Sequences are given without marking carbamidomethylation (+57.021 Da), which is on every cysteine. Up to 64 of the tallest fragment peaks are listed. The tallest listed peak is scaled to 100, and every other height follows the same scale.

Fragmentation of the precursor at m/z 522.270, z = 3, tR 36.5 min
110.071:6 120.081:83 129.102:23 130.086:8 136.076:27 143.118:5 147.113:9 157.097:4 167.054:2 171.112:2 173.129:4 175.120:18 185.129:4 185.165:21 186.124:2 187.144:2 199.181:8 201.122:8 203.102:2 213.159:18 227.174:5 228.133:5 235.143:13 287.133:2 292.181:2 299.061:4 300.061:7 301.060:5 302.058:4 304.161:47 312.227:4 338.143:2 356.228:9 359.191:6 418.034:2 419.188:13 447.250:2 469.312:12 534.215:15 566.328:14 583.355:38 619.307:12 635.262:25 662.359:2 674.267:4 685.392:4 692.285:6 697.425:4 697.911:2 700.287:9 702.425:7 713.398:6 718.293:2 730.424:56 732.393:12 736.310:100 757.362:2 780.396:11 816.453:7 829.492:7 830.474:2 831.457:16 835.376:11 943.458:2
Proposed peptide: KGVAINFVTTDDER
Estimated confidence: 99%
Not ruled out: none
Chemical formula: C67H109N19O24; Intensity explained: 68%; Bonds covered: 11 of 13; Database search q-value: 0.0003; Neutral mass: 1563.788 Da
Peak identities:
110.071 6 unknown
120.081 83 imm F
129.102 23 int GV-CO
130.086 8 unknown
136.076 27 unknown
143.118 5 int VA-CO
147.113 9 unknown
157.097 4 int GV
167.054 2 unknown
171.112 2 int VA
173.129 4 int VT-CO
175.120 18 y1
185.129 4 int AI
185.165 21 unknown
186.124 2 b2
187.144 2 unknown
199.181 8 unknown
201.122 8 int VT
203.102 2 int TT
213.159 18 unknown
227.174 5 unknown
228.133 5 int IN
235.143 13 unknown
287.133 2 y2-NH3
292.181 2 b6++
299.061 4 unknown
300.061 7 unknown
301.060 5 unknown
302.058 4 unknown
304.161 47 y2
312.227 4 unknown
338.143 2 unknown
356.228 9 b4
359.191 6 unknown
418.034 2 unknown
419.188 13 y3
447.250 2 unknown
469.312 12 b5
534.215 15 y4
566.328 14 b6-NH3
583.355 38 b6
619.307 12 unknown
635.262 25 y5
662.359 2 unknown
674.267 4 unknown
685.392 4 unknown
692.285 6 unknown
697.425 4 unknown
697.911 2 unknown
700.287 9 unknown
702.425 7 a7
713.398 6 b7-NH3
718.293 2 y6-H2O
730.424 56 b7
732.393 12 unknown
736.310 100 y6
757.362 2 unknown
780.396 11 unknown
816.453 7 unknown
829.492 7 b8
830.474 2 unknown
831.457 16 unknown
835.376 11 y7
943.458 2 unknown

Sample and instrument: enzyme=trypsin. Spectra were acquired on Q Exactive HF.